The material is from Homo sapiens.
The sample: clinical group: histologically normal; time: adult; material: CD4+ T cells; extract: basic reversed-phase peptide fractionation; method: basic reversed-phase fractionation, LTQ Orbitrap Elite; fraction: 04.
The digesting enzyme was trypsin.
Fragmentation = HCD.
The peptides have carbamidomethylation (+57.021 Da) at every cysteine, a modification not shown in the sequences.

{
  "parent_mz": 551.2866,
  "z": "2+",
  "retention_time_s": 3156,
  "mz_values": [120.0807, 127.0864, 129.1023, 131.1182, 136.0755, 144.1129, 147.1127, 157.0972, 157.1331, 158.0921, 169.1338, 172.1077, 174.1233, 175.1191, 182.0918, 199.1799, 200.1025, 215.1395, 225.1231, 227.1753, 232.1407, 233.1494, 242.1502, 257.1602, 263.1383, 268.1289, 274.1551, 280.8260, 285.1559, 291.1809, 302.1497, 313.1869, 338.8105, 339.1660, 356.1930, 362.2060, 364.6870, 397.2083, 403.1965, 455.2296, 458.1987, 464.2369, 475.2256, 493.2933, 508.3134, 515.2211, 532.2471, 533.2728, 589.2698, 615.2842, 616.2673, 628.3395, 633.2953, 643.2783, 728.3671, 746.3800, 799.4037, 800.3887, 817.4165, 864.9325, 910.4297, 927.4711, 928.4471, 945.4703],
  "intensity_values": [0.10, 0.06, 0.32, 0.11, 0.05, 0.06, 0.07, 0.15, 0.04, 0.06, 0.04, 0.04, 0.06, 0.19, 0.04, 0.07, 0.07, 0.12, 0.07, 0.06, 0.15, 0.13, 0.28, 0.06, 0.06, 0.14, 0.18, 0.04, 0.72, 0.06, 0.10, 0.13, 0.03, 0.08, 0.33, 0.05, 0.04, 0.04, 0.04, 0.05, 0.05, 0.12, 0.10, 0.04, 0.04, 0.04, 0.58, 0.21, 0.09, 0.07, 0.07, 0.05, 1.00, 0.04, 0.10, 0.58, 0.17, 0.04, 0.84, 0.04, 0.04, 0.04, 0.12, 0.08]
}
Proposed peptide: [Carbamyl]-LQALTGNEGR
Match confidence: 99%
Calculated monoisotopic mass: 1100.5574 Da
Precursor error: +1.1 ppm
Bond coverage: 8 of 9
Protein's organism: Homo sapiens
Order not fixed by the main ion series: N7-E8
Annotation: 175.12 -> y1; 232.14 -> y2; 475.23 -> y4; 532.25 -> y5; 633.30 -> y6; 746.38 -> y7; 817.42 -> y8; 945.47 -> y9; 157.10 -> b1; 285.16 -> b2; 356.19 -> b3; 158.09 -> y1-NH3; 458.20 -> y4-NH3; 515.22 -> y5-NH3; 615.28 -> y6-H2O; 616.27 -> y6-NH3; 728.37 -> y7-H2O; 364.69 -> y7-H2O(2+); 799.40 -> y8-H2O; 800.39 -> y8-NH3; 928.45 -> y9-NH3; 464.24 -> y9-H2O(2+); 268.13 -> b2-NH3; 339.17 -> b3-NH3; 910.43 -> b9-NH3; 129.10 -> a1; 257.16 -> a2; 172.11 -> int(QA-CO); 200.10 -> int(QA); 215.14 -> int(LT); 313.19 -> int(QAL)